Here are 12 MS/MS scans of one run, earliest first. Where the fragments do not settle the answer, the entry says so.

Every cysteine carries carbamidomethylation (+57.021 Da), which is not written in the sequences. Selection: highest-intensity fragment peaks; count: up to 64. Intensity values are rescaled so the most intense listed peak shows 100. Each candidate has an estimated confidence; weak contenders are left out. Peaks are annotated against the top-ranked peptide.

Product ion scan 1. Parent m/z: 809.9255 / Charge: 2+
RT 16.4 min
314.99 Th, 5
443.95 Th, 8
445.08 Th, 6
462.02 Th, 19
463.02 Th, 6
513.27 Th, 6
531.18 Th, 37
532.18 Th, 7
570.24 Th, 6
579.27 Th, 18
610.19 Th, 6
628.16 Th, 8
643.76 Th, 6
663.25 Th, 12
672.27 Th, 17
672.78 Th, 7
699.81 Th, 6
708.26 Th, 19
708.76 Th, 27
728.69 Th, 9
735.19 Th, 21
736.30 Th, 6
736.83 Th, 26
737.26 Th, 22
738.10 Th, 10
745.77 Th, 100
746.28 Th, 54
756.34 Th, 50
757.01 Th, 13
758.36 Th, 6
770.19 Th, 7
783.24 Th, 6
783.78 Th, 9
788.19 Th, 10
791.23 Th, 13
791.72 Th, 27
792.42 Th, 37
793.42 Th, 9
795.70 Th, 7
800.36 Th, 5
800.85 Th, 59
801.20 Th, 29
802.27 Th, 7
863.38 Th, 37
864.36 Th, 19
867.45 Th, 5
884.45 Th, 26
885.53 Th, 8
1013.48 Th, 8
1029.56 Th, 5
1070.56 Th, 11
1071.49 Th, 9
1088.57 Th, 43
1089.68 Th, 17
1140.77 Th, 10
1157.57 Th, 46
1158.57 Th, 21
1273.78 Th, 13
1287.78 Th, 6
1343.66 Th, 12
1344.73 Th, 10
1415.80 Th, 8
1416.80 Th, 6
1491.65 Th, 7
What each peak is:
ion	m/z
y5	531.18
y7	756.34
y8	884.45
y9	1013.48
y10	1070.56
y11	1157.57
y11^2+	579.27
y13	1343.66
y13^2+	672.27
y14^2+	745.77
b4	462.02
b7	735.19
b8	863.38
b10	1088.57
b12^2+	643.76
b13	1415.80
b13^2+	708.26
y5-H2O	513.27
y8-NH3	867.45
y11-H2O^2+	570.24
y13-H2O^2+	663.25
b14^2+ or y14-H2O^2+	736.83
parent-H2O^2+	800.85
b4 isotope	463.02
b7 isotope	736.30
b8 isotope	864.36
y8 isotope	885.53
b10 isotope	1089.68
y11 isotope	1158.57
y13 isotope	1344.73
b13 isotope	1416.80
Best hit: KFADSGEKPKPTEGK
Confidence: 0.99

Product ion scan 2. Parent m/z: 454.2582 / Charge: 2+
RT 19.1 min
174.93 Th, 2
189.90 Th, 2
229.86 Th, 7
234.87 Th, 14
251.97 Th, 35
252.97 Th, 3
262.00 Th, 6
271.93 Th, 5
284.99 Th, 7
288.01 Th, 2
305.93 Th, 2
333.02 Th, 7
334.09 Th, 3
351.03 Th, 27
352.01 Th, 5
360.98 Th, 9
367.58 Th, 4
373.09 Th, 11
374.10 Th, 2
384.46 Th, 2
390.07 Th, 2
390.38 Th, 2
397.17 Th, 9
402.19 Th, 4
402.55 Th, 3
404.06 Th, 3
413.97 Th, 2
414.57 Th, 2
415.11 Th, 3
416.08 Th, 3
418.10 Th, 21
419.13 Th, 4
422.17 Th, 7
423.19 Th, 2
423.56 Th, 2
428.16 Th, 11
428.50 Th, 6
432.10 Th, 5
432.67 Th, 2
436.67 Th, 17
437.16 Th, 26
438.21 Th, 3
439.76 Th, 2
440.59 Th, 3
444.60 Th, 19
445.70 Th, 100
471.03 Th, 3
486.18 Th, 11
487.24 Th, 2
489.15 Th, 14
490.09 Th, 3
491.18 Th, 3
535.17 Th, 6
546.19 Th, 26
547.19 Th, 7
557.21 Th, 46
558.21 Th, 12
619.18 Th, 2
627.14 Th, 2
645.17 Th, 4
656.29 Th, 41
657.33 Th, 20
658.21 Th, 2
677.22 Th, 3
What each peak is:
ion	m/z
y1	174.93
y3	373.09
y4	486.18
y5	557.21
y6	656.29
y7^2+	397.17
b2	251.97
b3	351.03
b4	422.17
b5	535.17
b3-H2O	333.02
b4-H2O	404.06
b6-NH3	619.18
b3 isotope	352.01
y3 isotope	374.10
b4 isotope	423.19
y4 isotope	487.24
y5 isotope	558.21
y6 isotope	657.33
Best hit: NHVAITPR
Confidence: 0.99

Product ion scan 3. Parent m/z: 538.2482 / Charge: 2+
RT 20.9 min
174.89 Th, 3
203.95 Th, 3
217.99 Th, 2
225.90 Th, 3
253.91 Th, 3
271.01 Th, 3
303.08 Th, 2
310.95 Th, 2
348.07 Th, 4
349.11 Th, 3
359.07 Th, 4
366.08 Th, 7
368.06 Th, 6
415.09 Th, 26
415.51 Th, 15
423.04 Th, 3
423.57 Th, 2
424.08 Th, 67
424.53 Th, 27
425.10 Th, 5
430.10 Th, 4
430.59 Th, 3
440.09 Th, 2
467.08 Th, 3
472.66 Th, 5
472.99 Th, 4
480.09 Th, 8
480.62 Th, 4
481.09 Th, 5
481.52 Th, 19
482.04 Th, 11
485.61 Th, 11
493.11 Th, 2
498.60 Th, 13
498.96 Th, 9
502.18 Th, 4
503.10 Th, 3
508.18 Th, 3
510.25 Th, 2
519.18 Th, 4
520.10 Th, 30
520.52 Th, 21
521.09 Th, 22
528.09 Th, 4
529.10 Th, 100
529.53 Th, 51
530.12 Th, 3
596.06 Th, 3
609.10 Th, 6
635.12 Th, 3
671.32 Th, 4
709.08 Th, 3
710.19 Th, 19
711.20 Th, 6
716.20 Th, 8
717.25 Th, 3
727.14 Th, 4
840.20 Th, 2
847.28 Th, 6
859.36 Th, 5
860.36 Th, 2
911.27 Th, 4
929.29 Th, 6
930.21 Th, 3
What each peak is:
ion	m/z
y2	217.99
y4	480.09
y5	609.10
y6	710.19
y7	847.28
y7^2+	424.08
y8^2+	481.52
b3	366.08
b4	467.08
b6	727.14
b8	929.29
y7-H2O^2+	415.09
b3-H2O	348.07
b7-H2O	840.20
b8-H2O	911.27
parent-H2O^2+	529.10
y6 isotope	711.20
b8 isotope	930.21
Best hit: LDHTEMMAK
Confidence: 0.99

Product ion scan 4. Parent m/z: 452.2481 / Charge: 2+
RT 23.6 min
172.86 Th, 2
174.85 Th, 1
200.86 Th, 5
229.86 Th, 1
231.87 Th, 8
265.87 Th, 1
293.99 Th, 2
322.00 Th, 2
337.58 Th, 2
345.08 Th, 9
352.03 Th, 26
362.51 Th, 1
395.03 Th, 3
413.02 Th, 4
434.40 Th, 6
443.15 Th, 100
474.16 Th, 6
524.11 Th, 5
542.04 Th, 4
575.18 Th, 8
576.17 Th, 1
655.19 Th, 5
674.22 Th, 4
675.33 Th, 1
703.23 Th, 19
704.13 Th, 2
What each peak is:
ion	m/z
y2	231.87
y3	345.08
y4	474.16
y5	575.18
y6	674.22
b4-NH3	413.02
b5-NH3	542.04
b6-NH3	655.19
parent-H2O^2+	443.15
y5 isotope	576.17
y6 isotope	675.33
Best hit: QTVTELGR
Confidence: 0.95

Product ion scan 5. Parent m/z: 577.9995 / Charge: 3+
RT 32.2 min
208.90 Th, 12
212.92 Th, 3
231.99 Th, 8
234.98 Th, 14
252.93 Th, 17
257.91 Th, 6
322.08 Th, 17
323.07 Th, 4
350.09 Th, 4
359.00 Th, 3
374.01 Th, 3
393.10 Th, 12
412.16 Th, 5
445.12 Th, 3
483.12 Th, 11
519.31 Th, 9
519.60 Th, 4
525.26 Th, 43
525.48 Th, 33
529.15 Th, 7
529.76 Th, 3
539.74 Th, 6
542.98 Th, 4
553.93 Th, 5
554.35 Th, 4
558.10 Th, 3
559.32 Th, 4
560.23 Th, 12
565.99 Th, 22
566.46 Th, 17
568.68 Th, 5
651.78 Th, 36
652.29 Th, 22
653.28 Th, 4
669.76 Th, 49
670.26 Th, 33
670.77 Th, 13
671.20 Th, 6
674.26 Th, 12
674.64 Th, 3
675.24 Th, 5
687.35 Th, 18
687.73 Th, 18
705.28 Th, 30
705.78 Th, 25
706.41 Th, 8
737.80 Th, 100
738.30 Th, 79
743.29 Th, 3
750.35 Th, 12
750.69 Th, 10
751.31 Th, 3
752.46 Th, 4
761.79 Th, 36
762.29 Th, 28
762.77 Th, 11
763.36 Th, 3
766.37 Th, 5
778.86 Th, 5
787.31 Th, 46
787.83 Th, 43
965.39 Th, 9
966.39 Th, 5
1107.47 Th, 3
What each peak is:
ion	m/z
y12^2+	651.78
y13^2+	687.73
y14^2+	737.80
y15^2+	787.31
y15^3+	525.48
b5-H2O	412.16
Best hit: SAVTAPIIGASKPNHLR
Confidence: 0.30

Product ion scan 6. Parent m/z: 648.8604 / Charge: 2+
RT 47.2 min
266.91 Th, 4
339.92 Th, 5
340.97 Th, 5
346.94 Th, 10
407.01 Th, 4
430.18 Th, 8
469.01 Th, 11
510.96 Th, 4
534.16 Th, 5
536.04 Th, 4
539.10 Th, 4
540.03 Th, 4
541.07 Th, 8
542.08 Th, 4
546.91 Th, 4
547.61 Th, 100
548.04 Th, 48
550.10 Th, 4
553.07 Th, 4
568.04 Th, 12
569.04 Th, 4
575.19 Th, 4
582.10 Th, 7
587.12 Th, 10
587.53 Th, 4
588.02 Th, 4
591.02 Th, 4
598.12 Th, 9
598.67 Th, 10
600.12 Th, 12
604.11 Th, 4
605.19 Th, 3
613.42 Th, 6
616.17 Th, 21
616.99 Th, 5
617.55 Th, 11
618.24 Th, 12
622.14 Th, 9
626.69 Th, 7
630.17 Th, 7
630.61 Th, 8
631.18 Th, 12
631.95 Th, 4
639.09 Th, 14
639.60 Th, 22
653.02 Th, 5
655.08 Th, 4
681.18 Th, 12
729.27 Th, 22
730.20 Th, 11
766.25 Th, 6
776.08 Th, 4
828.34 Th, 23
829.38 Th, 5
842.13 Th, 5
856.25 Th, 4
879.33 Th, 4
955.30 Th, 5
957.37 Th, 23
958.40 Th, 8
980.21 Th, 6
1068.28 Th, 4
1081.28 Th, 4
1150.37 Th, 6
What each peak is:
ion	m/z
y4	430.18
y6	616.17
y7	729.27
y8	828.34
y9	957.37
y10^2+	547.61
y11^2+	598.67
b3	339.92
b4	469.01
b5	568.04
b6	681.18
b9	980.21
b11	1150.37
b5-H2O	550.10
parent-H2O^2+	639.60
b5 isotope	569.04
y6 isotope	616.99
y7 isotope	730.20
y8 isotope	829.38
y9 isotope	958.40
Best hit: TTHEVLGELGIK
Confidence: 0.99

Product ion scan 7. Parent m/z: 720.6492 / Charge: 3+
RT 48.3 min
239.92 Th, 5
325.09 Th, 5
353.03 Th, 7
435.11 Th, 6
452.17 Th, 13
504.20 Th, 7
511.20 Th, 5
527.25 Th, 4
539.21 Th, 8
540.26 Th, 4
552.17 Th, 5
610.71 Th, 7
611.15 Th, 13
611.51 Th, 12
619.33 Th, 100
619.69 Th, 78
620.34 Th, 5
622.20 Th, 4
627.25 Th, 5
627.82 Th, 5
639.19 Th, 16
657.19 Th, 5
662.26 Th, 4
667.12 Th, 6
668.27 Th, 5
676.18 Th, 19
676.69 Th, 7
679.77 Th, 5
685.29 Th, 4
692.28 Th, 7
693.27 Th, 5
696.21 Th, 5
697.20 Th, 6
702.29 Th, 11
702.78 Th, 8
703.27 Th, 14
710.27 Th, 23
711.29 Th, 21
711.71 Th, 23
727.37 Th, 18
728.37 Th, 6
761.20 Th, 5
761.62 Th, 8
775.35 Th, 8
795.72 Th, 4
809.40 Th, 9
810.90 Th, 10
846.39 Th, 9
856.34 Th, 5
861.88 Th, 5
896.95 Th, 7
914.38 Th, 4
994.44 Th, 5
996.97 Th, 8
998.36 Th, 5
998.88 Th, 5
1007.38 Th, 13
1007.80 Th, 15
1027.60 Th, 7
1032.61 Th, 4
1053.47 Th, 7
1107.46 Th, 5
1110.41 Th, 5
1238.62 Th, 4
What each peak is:
ion	m/z
y4	552.17
y5	639.19
y6	710.27
y7	809.40
y9	1053.47
y9^2+	527.25
y11^2+	619.33
b8	994.44
b9	1107.46
b10^2+	611.51
b11^2+	676.18
b13^2+	761.62
b15^2+	861.88
b17^2+	1007.80
y6-H2O	692.28
b5-NH3	662.26
Best hit: YDDERDEAIDEVASNYQK
Confidence: 0.99

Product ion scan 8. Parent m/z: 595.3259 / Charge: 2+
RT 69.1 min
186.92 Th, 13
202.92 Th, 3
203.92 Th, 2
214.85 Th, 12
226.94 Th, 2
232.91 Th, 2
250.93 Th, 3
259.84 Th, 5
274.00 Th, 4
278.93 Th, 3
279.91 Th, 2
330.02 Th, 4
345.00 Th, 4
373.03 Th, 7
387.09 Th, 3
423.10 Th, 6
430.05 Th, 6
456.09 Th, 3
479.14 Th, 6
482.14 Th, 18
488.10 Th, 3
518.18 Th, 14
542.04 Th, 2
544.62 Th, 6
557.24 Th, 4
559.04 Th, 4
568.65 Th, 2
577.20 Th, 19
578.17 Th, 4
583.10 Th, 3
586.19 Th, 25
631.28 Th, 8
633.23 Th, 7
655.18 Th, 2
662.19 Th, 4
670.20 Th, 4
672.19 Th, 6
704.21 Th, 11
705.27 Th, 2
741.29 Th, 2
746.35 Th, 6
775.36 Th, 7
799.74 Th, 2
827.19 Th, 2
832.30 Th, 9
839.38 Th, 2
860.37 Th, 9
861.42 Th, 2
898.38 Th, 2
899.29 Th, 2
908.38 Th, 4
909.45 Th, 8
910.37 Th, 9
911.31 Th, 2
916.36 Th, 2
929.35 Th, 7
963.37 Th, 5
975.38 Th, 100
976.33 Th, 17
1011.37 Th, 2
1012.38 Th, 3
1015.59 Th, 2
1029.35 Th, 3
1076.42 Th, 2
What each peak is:
ion	m/z
y2	274.00
y4	518.18
y5	633.23
y6	704.21
y7	832.30
y8	963.37
y8^2+	482.14
y9	1076.42
b5	557.24
b6	672.19
b8	916.36
b6-NH3	655.18
b8-H2O	898.38
b8-NH3	899.29
a3	330.02
a7	741.29
parent-H2O^2+	586.19
y6 isotope	705.27
Best hit: LLMQADPFVR
Confidence: 0.90

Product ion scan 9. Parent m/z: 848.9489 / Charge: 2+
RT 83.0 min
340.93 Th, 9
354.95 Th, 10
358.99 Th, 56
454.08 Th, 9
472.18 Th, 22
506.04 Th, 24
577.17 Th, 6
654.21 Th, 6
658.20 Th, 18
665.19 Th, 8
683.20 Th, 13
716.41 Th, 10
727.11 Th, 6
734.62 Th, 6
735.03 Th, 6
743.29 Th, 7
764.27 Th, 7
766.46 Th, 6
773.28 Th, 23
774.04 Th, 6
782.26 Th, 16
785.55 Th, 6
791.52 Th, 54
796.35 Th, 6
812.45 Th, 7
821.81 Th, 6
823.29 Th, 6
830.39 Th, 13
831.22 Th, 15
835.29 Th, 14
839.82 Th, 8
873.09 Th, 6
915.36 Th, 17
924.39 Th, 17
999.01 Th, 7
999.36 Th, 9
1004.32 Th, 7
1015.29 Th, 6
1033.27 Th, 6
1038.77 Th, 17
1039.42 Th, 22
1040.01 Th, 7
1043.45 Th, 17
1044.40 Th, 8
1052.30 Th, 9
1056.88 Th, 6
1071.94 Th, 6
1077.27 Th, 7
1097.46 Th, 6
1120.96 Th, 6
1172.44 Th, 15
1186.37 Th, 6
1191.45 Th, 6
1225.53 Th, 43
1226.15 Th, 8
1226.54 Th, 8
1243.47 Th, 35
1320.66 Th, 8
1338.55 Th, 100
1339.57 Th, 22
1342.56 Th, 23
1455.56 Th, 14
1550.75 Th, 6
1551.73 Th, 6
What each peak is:
ion	m/z
y3	358.99
y4	472.18
y5	658.20
y6	773.28
y8	915.36
y9	1043.45
y10	1172.44
y11	1243.47
y12	1342.56
y13	1455.56
b6	654.21
b7	782.26
b9	924.39
b10	1039.42
b11	1225.53
b12	1338.55
b14	1550.75
b7-H2O	764.27
b8-H2O	835.29
b12-H2O	1320.66
b4 or y4-H2O	454.08
parent-H2O^2+	839.82
y9 isotope	1044.40
b12 isotope	1339.57
b14 isotope	1551.73
Best hit: IQIVAEQAADWLPDK
Confidence: 0.99

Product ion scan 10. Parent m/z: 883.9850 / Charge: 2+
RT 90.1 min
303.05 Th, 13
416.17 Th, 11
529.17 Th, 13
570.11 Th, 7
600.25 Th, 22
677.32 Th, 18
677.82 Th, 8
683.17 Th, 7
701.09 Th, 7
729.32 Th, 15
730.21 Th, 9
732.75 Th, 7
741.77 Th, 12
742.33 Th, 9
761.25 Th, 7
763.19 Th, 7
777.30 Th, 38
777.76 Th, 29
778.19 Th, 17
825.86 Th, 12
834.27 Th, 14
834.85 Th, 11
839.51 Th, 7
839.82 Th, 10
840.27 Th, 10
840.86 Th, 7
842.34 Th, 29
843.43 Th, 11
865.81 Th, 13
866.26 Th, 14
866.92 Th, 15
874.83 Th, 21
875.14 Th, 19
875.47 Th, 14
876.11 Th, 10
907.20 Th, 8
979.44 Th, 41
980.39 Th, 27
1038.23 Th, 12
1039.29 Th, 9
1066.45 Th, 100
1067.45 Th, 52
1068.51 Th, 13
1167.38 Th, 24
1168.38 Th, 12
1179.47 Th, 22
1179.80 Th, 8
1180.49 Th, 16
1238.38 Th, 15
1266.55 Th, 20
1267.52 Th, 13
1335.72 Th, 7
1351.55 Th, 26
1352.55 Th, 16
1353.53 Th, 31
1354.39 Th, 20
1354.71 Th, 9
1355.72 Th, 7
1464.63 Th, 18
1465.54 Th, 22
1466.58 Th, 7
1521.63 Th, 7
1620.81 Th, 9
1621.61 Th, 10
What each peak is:
ion	m/z
y3	303.05
y4	416.17
y5	529.17
y6	600.25
y7	729.32
y8	842.34
y9	979.44
y10	1066.45
y11	1179.47
y12	1266.55
y13	1353.53
y13^2+	677.32
y14^2+	741.77
y15^2+	777.30
y16^2+	834.27
b7	701.09
b10	1038.23
b11	1167.38
b12	1238.38
b13	1351.55
b14	1464.63
b15	1521.63
b15^2+	761.25
b16	1620.81
y13-H2O	1335.72
b6-H2O	570.11
b7-H2O	683.17
b9-H2O	907.20
parent-H2O^2+	874.83
y7 isotope	730.21
y8 isotope	843.43
y9 isotope	980.39
b10 isotope	1039.29
y10 isotope	1067.45
b11 isotope	1168.38
y12 isotope	1267.52
b13 isotope	1352.55
y13 isotope	1354.39
b16 isotope	1621.61
Best hit: VNAESSISHLEALLGVK
Confidence: 0.99

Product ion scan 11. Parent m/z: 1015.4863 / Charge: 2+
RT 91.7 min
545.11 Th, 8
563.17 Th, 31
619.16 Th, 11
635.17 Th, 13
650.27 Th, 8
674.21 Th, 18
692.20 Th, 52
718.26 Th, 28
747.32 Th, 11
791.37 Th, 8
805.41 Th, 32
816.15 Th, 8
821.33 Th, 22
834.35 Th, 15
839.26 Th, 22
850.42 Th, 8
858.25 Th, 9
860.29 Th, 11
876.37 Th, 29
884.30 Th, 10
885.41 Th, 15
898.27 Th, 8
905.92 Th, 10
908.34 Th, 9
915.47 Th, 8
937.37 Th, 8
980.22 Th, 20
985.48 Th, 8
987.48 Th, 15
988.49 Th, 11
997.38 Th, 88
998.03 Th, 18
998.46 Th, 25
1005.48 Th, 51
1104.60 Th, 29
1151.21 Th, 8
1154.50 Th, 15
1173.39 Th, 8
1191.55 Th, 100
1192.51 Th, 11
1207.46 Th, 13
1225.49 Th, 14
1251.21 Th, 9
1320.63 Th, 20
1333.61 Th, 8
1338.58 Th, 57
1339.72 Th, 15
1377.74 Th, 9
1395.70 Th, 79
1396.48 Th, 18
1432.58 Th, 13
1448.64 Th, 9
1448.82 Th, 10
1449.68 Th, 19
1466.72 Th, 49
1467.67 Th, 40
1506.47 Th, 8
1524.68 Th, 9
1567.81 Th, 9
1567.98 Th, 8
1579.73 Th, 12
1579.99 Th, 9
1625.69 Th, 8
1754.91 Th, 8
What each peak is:
ion	m/z
y5	563.17
y7	805.41
y8	876.37
y9	1005.48
y10	1104.60
y11	1191.55
y12	1338.58
y13	1395.70
y14	1466.72
y15	1579.73
b6	635.17
b8	839.26
b11	1154.50
b12	1225.49
b15	1524.68
b16	1625.69
b17	1754.91
y9-H2O	987.48
y14-H2O	1448.64
b8-H2O	821.33
b9-H2O	908.34
b12-H2O	1207.46
b15-H2O	1506.47
b7-H2O or y6-H2O	674.21
y6 or b7	692.20
b13-H2O or y12-H2O	1320.63
b14-H2O or y14-NH3	1449.68
y9-H2O isotope	988.49
y11 isotope	1192.51
y12 isotope	1339.72
Best hit: TDAYLAGFSVEALEGTETR
Confidence: 0.99

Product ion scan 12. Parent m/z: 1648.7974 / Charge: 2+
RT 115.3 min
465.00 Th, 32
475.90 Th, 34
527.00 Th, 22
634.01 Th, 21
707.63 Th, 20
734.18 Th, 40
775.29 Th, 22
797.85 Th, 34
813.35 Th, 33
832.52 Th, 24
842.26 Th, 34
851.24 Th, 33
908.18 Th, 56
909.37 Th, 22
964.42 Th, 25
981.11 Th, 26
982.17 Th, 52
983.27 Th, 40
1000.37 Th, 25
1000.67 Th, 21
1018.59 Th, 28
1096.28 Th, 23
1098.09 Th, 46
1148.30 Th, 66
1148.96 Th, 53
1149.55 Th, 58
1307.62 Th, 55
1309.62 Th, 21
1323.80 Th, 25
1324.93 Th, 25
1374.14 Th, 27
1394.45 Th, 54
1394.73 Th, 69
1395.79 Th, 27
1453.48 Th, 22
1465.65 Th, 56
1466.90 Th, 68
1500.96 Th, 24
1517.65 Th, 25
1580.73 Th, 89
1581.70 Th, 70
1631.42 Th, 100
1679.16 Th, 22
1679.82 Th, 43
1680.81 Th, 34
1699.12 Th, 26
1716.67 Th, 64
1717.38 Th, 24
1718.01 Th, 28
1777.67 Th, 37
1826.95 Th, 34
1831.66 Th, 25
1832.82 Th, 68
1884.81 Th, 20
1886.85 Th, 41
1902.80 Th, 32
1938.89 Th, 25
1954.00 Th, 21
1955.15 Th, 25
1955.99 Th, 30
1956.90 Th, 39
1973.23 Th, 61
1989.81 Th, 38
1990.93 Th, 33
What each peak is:
ion	m/z
y7	851.24
y12	1307.62
y13	1394.73
y14	1465.65
y15	1580.73
y16	1679.82
y17	1826.95
y21^2+	1148.96
y24^2+	1324.93
y28^2+	1517.65
b9	1000.37
b15	1716.67
b16	1831.66
b17	1902.80
b18	1989.81
y18-NH3	1938.89
b17-H2O	1884.81
y13 isotope	1395.79
y15 isotope	1581.70
y16 isotope	1680.81
b18 isotope	1990.93
Best hit: YVIGTDSTYPPFEFVDASGTIQGFDIDITK
Confidence: 0.90

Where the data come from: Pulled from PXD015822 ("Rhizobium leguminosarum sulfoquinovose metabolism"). The sample under study is from Rhizobium cf. leguminosarum. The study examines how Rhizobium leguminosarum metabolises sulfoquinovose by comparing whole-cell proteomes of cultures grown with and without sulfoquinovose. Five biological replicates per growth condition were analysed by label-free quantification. The sample: material: whole cell lysate; treatment: sulfoquinovose. The enzyme used for digestion was trypsin. Instrument used: LTQ Orbitrap Elite. Fragmentation used: CID. Expect fragment mass errors of up to 0.5 m/z.